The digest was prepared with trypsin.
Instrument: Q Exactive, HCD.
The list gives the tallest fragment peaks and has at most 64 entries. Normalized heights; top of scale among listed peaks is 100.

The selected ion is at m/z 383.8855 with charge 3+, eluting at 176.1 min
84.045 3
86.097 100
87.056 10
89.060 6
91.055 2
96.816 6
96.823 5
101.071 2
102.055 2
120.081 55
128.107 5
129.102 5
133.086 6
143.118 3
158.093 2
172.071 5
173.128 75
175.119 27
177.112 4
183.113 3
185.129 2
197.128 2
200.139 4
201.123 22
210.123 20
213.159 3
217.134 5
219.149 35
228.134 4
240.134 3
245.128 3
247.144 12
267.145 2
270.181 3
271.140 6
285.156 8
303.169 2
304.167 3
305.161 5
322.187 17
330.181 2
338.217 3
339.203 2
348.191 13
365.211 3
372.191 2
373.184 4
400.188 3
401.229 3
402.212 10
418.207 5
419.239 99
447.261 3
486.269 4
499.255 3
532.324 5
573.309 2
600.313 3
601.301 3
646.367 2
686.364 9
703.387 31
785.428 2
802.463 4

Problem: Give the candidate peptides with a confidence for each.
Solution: SIFVGNLPFR
Probability: 99%

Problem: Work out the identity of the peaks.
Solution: Imm-L/I at 86.097; Imm-N at 87.056; Imm-F at 120.081; y1-17 at 158.093; int. GN at 172.071; a2 at 173.128; y1 at 175.119; b2-18 at 183.113; int. NL-28 at 200.139; b2 at 201.123; y3(2+) at 210.123; int. PF-28 at 217.134; int. FV-28 at 219.149; int. NL at 228.134; int. PF at 245.128; int. FV at 247.144; int. VGN at 271.140; int. GNL at 285.156; int. FVG at 304.167; y2-17 at 305.161; y2 at 322.187; b3-18 at 330.181; b3 at 348.191; y3-18 at 401.229; y3-17 at 402.212; int. FVGN at 418.207; y3 at 419.239; b4 at 447.261; b5-18 at 486.269; y4 at 532.324; b6-18 at 600.313; b6-17 at 601.301; y5 at 646.367; y6-17 at 686.364; y6 at 703.387; y7-17 at 785.428; y7 at 802.463

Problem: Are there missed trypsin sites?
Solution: No missed sites.

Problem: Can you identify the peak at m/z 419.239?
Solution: At m/z 419.239: y3, corresponding to the last 3 residues (PFR), charge 1+.

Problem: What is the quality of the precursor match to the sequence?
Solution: The calculated m/z equals 383.8854; accordingly, the error equals +0.4 ppm.